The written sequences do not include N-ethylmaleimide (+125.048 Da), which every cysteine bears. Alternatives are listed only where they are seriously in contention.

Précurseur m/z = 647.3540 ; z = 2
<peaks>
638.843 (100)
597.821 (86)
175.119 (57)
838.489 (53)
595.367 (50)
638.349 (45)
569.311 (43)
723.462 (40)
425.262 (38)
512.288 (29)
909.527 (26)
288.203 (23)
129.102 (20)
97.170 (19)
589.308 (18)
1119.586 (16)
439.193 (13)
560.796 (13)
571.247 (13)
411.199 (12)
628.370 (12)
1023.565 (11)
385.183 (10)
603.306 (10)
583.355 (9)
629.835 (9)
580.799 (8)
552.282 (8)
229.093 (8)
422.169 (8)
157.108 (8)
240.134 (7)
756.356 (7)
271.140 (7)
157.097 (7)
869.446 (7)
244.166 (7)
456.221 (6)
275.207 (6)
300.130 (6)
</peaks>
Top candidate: VGNNADKGIHLR (0.99)
PTMs: none
Intensity explained: 87%
Bond coverage: 11 of 11
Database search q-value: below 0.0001
Protein: Tripeptidyl-peptidase 2 (TppII, Q9V6K1)
Residues: 628-639
Organism: Drosophila melanogaster
Precursor neutral mass: 1292.693 Da
Order not fixed by the main ion series: none
Identified fragments: a2 = 129.102, b2 = 157.097, y1-H2O = 157.108, y1 = 175.119, int. NN = 229.093, b3 = 271.140, y2 = 288.203, int. NNA = 300.130, b4 = 385.183, y3 = 425.262, b5-NH3 = 439.193, b5 = 456.221, y9^2+ = 512.288, y10-NH3^2+ = 560.796, y10^2+ = 569.311, b6 = 571.247, y11-NH3^2+ = 589.308, y5 = 595.367, y11^2+ = 597.821, prec-H2O^2+ = 638.349, prec-NH3^2+ = 638.843, y6 = 723.462, b8 = 756.356, y7 = 838.489, b9 = 869.446, y8 = 909.527, y9 = 1023.565, b11 = 1119.586

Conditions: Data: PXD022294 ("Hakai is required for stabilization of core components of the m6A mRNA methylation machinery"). Material from Drosophila melanogaster was analysed. Experimental condition: strain: S2R+; material: cells; genotype: control knockdown (lacZ dsRNA). The protease here was trypsin. Instrument: Q Exactive Plus; fragmentation: HCD.